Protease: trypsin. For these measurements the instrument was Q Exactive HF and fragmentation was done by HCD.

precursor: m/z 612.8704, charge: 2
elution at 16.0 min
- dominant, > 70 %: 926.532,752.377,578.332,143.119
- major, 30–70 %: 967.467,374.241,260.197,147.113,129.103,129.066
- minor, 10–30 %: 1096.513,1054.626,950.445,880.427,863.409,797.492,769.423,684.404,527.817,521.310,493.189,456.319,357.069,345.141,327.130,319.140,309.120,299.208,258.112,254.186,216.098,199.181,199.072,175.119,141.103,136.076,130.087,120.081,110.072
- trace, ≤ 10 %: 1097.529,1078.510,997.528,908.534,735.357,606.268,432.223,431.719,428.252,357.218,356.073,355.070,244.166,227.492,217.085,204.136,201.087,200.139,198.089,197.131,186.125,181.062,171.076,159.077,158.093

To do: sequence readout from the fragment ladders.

In neutral form, the 2+ precursor at m/z 612.8704 has a mass of 1223.726 Da.

y series, C-terminal end first, starting from the mass of water plus a proton (19.018):
y1 147.113: +128.095 = K
y2 260.197: +113.084 = L/I
y4 456.319: +196.122 = a gap that may be P + V (this step gives no order)
y6 684.404: +228.085 = a gap that may be M + P, or N + N (this step gives no order)
y7 797.492: +113.088 = L/I
y8 926.532: +129.040 = E
y9 1054.626: +128.094 = K
From the last y ion to the intact peptide (MH+): 170.11 = L/I with the terminal +57.02

With a proton (1.007) as the starting point, the b ladder from the N-terminus reads:
b? 299.208: +298.201 = a gap that this step does not resolve
b? 428.252: +129.044 = E
b? 769.423: +341.171 = a gap that this step does not resolve

These singly charged ions give only part of the sequence: (+57.02)-LKEL<gap 228.085><gap 196.122>LK. I and L are not distinguished.

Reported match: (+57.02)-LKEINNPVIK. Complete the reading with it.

NN accounts for the 228.085 gap (calc. 228.086).
PV accounts for the 196.122 gap (calc. 196.121).
Its calculated mass is 1223.724 Da, and the precursor gives 1223.726.

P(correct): 0.90
Annotation:
- 129.10: y1-H2O
- 130.09: y1-NH3
- 143.12: a1
- 147.11: y1
- 260.20: y2
- 299.21: b2
- 428.25: b3
- 456.32: y4
- 527.82: y9++
- 684.40: y6
- 769.42: b6
- 797.49: y7
- 926.53: y8
- 1054.63: y9